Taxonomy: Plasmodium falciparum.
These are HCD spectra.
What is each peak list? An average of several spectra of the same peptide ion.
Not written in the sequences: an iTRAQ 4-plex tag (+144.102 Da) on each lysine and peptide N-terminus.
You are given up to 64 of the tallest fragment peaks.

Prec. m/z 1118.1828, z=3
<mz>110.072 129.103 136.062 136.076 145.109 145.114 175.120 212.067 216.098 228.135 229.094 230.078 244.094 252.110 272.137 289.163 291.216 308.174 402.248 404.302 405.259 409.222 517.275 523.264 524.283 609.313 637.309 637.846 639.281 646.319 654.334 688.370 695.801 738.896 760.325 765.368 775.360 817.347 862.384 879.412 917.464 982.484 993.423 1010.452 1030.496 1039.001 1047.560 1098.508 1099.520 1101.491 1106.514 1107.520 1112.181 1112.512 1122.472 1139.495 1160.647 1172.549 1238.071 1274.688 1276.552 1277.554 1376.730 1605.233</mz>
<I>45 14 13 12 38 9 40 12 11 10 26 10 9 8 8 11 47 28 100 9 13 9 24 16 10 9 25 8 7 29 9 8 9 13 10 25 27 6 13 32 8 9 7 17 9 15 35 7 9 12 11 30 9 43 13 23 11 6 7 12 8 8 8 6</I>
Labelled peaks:
175.120 y1
289.163 y2
402.248 y3
517.275 y4
646.319 y5
775.360 y6
1047.560 y7
524.283 y7++
1160.647 y8
1274.688 y9
637.846 y9++
688.370 y10++
738.896 y11++
917.464 y14++
1039.001 y16++
308.174 b1
409.222 b2
523.264 b3
637.309 b4
765.368 b5
879.412 b6
1010.452 b7
1139.495 b8
1276.552 b9
695.801 b10++
760.325 b11++
817.347 b12++
272.137 y2-NH3
862.384 b6-NH3
993.423 b7-NH3
1122.472 b8-NH3
609.313 a4
1112.181 prec-H2O+++
1112.512 prec-NH3+++
216.098 TN internal
228.135 NI internal
229.094 NN internal
244.094 NE internal
252.110 HN internal
110.072 Imm-H
136.076 Imm-Y
145.109 cleaved tag
1277.554 b9 isotope
Best candidate: YTNNQNMEHNENNETTNIKEEDLNR
Certainty: very high, 99%
PTMs: only the fixed ones
Bonds covered: 23 of 24